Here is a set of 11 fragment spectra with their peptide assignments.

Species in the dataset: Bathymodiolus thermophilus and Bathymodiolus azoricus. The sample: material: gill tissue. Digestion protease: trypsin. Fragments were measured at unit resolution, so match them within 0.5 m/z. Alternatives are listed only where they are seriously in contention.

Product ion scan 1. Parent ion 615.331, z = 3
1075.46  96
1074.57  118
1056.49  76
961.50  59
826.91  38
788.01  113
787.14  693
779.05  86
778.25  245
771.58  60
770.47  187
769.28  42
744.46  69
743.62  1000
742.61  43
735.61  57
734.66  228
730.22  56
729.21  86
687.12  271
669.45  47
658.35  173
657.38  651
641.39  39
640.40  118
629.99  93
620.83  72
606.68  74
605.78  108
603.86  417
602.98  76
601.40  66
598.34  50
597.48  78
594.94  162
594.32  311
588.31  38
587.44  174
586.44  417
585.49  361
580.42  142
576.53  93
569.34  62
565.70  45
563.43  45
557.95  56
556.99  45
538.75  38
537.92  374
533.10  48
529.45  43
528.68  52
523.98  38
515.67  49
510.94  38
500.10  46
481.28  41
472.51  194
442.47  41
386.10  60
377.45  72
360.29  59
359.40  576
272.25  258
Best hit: ESLKETTGDLLANLSPR, near certain, 99%
Theoretical neutral mass: 1842.9687 Da | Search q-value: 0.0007 | Neutral mass: 1842.971 Da | Order not shown by the fragments: E1-D9, P16-R17
Assigned peaks: 272.25: y2, 359.40: y3, 360.29: y3 isotope, 442.47: y8^2+, 472.51: y4 or b9-18^2+, 481.28: b9^2+, 537.92: b10^2+, 585.49: b11-18^2+, 586.44: y5, 594.32: b11^2+, 640.40: y6-17, 641.39: y6-17 isotope, 657.38: y6, 658.35: y6 isotope, 687.12: b13^2+, 734.66: b14-18^2+, 743.62: b14^2+, 770.47: y7, 771.58: y7 isotope, 778.25: b15-18^2+, 787.14: b15^2+, 961.50: b9, 1074.57: b10, 1075.46: b10 isotope

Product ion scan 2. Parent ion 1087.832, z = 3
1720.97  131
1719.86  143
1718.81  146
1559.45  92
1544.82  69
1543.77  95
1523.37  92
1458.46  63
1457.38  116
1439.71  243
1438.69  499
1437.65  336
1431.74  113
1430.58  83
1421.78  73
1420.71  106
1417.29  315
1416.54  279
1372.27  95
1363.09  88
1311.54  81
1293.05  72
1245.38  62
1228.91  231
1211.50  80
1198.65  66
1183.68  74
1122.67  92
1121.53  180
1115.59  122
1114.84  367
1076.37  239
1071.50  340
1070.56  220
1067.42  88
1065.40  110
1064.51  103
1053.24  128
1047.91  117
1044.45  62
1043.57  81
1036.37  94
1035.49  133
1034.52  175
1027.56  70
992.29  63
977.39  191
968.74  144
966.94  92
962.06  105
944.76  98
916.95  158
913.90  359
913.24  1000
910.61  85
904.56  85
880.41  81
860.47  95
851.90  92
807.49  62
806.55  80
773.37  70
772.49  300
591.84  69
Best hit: AFQMDNVDISSTQPAIINADSYDSSASTNAK, very likely, 90%
Theoretical neutral mass: 3260.4779 Da | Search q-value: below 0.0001 | Neutral mass: 3260.474 Da | Order not shown by the fragments: A1-V7, D8-I9, P14-I16, N18-A19, D20-S21, D23-S24, S25-K31
Assigned peaks: 772.49: y15^2+, 806.55: b7, 880.41: y9, 913.24: y18^2+, 977.39: y19^2+, 1027.56: y20^2+, 1034.52: b9, 1035.49: b9 isotope, 1043.57: y10, 1044.45: y10 isotope, 1071.50: y21^2+, 1114.84: y22^2+, 1121.53: b10, 1122.67: b10 isotope, 1228.91: y24^2+, 1245.38: y12, 1293.05: b24^2+, 1420.71: b13-17, 1421.78: b13-17 isotope, 1430.58: y14, 1437.65: b13, 1543.77: y15, 1544.82: y15 isotope, 1718.81: b16, 1719.86: b16 isotope

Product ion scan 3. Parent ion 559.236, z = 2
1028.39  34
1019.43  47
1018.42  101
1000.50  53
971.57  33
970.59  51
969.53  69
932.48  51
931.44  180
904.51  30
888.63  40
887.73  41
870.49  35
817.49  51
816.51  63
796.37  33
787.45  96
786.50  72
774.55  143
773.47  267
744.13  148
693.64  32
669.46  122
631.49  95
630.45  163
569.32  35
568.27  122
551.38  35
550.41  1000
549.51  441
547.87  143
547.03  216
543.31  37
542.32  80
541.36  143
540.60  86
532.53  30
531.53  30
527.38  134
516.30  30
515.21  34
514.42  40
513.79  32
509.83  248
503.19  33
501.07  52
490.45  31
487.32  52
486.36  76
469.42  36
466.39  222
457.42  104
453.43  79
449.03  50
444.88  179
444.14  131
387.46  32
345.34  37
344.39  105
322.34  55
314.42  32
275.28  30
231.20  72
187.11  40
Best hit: VSDM(ox)TDMFR, near certain, 99%
Theoretical neutral mass: 1116.4580 Da | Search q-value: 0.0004 | Neutral mass: 1116.457 Da | Order not shown by the fragments: F8-R9
Assigned peaks: 187.11: b2, 322.34: y2, 453.43: y3, 457.42: y7-18^2+, 466.39: y7^2+, 509.83: y8^2+, 568.27: y4, 569.32: y4 isotope, 669.46: y5, 796.37: b7, 816.51: y6, 931.44: y7, 932.48: y7 isotope, 1000.50: y8-18, 1018.42: y8, 1019.43: y8 isotope

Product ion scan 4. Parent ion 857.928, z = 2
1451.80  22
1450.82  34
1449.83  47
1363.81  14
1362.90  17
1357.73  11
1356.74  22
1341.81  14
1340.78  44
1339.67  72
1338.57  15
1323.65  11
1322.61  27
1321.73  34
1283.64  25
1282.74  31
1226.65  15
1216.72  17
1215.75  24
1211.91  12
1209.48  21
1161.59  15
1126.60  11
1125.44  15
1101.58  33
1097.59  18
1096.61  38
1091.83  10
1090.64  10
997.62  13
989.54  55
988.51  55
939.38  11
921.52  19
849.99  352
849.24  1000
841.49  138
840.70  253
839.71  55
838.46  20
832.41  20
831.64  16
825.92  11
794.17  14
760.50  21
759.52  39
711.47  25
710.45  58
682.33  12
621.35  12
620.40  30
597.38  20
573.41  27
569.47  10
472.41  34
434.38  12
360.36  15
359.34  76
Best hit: QHSFNIQTGETLPSR, near certain, 99%
Theoretical neutral mass: 1713.8434 Da | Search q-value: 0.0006 | Neutral mass: 1713.841 Da | Order not shown by the fragments: Q1-H2, S3-F4, Q7-T8, G9-E10, P13-R15
Assigned peaks: 359.34: y3, 360.36: y3 isotope, 472.41: y4, 573.41: y5, 710.45: b6-17, 711.47: b6-17 isotope, 759.52: y7, 760.50: y7 isotope, 849.24: p-18^2+, 988.51: y9, 1101.58: y10, 1215.75: y11, 1216.72: y11 isotope, 1339.67: b12-17, 1340.78: b12-17 isotope, 1356.74: b12, 1357.73: b12 isotope, 1449.83: y13, 1450.82: y13 isotope

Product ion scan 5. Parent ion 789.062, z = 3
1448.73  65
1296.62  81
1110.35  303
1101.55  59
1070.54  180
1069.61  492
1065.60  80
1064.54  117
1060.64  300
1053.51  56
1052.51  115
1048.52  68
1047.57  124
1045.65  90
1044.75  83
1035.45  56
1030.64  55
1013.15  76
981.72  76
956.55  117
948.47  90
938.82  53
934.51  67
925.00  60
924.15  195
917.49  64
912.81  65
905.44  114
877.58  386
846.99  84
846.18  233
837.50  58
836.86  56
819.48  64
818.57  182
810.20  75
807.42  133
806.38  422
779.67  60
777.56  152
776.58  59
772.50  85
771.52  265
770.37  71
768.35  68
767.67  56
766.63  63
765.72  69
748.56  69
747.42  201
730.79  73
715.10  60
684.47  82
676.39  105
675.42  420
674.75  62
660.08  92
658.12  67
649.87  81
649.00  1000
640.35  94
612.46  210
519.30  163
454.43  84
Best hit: NYSVNDIQIGQTDVAGNSSGVVK, very likely, 90%
Theoretical neutral mass: 2364.1557 Da | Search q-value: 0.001 | Neutral mass: 2364.164 Da | Order not shown by the fragments: N1-Y2, S3-D6, G10-D13, G16-V21
Assigned peaks: 660.08: y14^2+, 675.42: b6-18, 676.39: b6-18 isotope, 747.42: y8, 748.56: y8 isotope, 771.52: y16-18^2+, 806.38: b7, 807.42: b7 isotope, 810.20: b15^2+, 818.57: y9, 819.48: y9 isotope, 836.86: y17^2+, 934.51: b8, 1030.64: b9-17, 1044.75: y21^2+, 1047.57: b9, 1048.52: b9 isotope, 1060.64: b21^2+, 1110.35: b22^2+, 1448.73: b13

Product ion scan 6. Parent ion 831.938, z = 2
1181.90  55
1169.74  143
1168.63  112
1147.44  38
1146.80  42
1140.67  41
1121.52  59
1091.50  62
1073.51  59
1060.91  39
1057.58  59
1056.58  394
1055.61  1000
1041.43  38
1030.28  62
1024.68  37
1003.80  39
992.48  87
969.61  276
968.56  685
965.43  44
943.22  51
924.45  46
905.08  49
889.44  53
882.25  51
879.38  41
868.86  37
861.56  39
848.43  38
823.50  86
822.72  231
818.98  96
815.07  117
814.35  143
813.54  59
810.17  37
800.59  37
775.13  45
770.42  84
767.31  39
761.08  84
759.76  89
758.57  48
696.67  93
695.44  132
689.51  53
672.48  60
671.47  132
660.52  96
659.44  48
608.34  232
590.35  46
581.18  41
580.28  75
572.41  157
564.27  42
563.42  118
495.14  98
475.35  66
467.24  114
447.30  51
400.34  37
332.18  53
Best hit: TDDYISPSIVGNLLR, near certain, 99%
Theoretical neutral mass: 1661.8625 Da | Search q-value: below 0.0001 | Neutral mass: 1661.861 Da | Order not shown by the fragments: T1-D3, P7-S8, G11-R15
Assigned peaks: 332.18: b3, 467.24: a4, 495.14: b4, 572.41: y5, 580.28: a5, 590.35: b5-18, 608.34: b5, 671.47: y6, 672.48: y6 isotope, 695.44: b6, 879.38: b8, 968.56: y9, 969.61: y9 isotope, 992.48: b9, 1055.61: y10, 1056.58: y10 isotope, 1073.51: b10-18, 1091.50: b10, 1168.63: y11

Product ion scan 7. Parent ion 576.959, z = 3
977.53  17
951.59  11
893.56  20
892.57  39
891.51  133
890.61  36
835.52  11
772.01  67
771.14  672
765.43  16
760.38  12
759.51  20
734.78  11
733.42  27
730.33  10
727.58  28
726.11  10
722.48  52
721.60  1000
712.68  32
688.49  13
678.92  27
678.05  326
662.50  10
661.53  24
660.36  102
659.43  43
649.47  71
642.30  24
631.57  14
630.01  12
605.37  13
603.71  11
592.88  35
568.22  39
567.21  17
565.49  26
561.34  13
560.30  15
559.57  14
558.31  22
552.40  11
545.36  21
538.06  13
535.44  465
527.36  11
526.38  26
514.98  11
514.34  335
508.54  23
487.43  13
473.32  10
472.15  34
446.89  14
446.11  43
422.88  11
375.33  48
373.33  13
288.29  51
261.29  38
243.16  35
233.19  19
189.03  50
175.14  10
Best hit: GMVSGLDPHSVYLEPK, near certain, 99%
Theoretical neutral mass: 1727.8553 Da | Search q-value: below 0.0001 | Neutral mass: 1727.855 Da | Order not shown by the fragments: G1-M2, G5-L6, P8-K16
Assigned peaks: 189.03: b2, 288.29: b3, 375.33: b4, 514.34: y14^3+, 535.44: y9^2+, 545.36: b6, 592.88: y10^2+, 642.30: b7-18, 660.36: b7, 661.53: b7 isotope, 678.05: y12^2+, 721.60: y13^2+, 771.14: y14^2+

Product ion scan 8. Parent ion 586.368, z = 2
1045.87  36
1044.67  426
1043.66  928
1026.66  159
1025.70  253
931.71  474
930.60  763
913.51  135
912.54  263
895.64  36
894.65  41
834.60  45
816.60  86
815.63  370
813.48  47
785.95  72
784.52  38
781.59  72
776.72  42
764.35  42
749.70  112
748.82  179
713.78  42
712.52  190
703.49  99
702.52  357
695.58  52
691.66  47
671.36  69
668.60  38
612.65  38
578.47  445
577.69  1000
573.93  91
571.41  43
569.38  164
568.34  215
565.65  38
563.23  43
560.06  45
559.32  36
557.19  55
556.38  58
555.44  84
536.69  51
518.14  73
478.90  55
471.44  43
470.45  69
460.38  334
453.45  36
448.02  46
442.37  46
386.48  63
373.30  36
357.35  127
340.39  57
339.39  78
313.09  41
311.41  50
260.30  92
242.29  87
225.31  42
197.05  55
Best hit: KLDLLESLIK, near certain, 99%
Theoretical neutral mass: 1170.7224 Da | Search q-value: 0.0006 | Neutral mass: 1170.721 Da | Order not shown by the fragments: L5-E6
Assigned peaks: 225.31: b2-17, 242.29: b2, 260.30: y2, 339.39: b3-18, 357.35: b3, 373.30: y3, 453.45: b4-17, 460.38: y4, 470.45: b4, 555.44: a5, 571.41: y5-18, 577.69: p-18^2+, 702.52: y6, 703.49: y6 isotope, 712.52: b6, 781.59: b7-18, 815.63: y7, 816.60: y7 isotope, 894.65: b8-18, 912.54: b8, 913.51: b8 isotope, 930.60: y8, 931.71: y8 isotope, 1025.70: b9, 1043.66: y9, 1044.67: y9 isotope

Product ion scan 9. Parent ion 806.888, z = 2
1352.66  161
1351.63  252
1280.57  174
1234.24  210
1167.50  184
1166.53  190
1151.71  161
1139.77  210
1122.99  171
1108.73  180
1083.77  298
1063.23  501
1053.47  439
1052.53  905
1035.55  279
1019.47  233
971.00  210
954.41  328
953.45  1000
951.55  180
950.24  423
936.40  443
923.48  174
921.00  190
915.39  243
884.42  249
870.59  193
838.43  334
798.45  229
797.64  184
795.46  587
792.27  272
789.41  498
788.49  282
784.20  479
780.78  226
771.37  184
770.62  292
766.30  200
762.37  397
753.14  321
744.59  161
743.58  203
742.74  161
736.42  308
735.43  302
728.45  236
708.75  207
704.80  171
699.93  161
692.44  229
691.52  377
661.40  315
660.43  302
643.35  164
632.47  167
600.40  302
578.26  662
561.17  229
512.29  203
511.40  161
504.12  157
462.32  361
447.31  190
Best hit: NFAEVVDFLMNDAK, near certain, 99%
Theoretical neutral mass: 1611.7603 Da | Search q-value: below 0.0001 | Neutral mass: 1611.761 Da | Order not shown by the fragments: N1-F2, A3-E4, N11-K14
Assigned peaks: 447.31: y4, 462.32: b4, 561.17: b5 or y5-17, 578.26: y5, 643.35: b6-17, 660.43: b6, 691.52: y6, 838.43: y7, 953.45: y8, 954.41: y8 isotope, 1035.55: b9, 1052.53: y9, 1053.47: y9 isotope, 1151.71: y10, 1166.53: b10, 1280.57: y11 or b11, 1351.63: y12, 1352.66: y12 isotope

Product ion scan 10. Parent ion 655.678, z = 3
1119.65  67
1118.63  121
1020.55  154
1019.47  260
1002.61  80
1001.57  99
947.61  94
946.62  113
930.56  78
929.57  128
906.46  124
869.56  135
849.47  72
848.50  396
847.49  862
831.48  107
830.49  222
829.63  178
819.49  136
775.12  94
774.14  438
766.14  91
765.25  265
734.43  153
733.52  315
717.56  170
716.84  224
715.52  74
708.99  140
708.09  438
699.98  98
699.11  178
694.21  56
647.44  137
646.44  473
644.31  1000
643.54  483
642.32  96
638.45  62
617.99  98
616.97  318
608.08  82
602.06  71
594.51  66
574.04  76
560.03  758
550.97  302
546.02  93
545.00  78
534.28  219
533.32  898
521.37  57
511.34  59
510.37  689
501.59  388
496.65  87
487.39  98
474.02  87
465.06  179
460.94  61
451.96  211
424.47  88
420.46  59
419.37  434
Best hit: EVADHAPVSIVNSINPFR, very likely, 90%
Theoretical neutral mass: 1964.0116 Da | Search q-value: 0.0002 | Neutral mass: 1964.012 Da | Order not shown by the fragments: E1-V8, P16-R18
Assigned peaks: 419.37: y3, 420.46: y3 isotope, 424.47: y7^2+, 474.02: y8^2+, 510.37: b10^2+, 521.37: y9-18^2+, 533.32: y4, 550.97: b11-18^2+, 560.03: b11^2+, 608.08: b12-18^2+, 616.97: b12^2+, 646.44: y5, 647.44: y5 isotope, 715.52: y6-18, 716.84: b14^2+, 733.52: y6, 734.43: y6 isotope, 774.14: b15^2+, 819.49: b8, 830.49: y7-17, 831.48: y7-17 isotope, 847.49: y7, 848.50: y7 isotope, 906.46: b9, 929.57: y8-17, 930.56: y8-17 isotope, 946.62: y8, 1001.57: b10-18, 1002.61: b10-18 isotope, 1019.47: b10, 1020.55: b10 isotope, 1118.63: b11, 1119.65: b11 isotope

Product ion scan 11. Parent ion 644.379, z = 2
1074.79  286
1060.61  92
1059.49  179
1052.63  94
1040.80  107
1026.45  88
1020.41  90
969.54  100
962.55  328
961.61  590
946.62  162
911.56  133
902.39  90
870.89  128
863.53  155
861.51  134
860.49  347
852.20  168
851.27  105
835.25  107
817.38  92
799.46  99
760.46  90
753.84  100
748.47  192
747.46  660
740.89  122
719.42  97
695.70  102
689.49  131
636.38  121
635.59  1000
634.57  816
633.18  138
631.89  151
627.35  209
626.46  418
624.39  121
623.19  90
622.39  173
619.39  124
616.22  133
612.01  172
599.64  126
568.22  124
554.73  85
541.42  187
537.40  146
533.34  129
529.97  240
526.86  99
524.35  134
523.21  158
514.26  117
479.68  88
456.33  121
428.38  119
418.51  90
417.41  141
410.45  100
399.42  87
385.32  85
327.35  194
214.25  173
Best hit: VNITLLTDVATK, near certain, 99%
Theoretical neutral mass: 1286.7446 Da | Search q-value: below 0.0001 | Neutral mass: 1286.743 Da | Order not shown by the fragments: V1-N2, D8-V9, T11-K12
Assigned peaks: 214.25: b2, 327.35: b3, 410.45: b4-18, 428.38: b4, 533.34: y5, 541.42: b5, 634.57: y6, 635.59: p-18^2+, 747.46: y7, 748.47: y7 isotope, 860.49: y8, 861.51: y8 isotope, 961.61: y9, 962.55: y9 isotope, 969.54: b9, 1040.80: b10, 1074.79: y10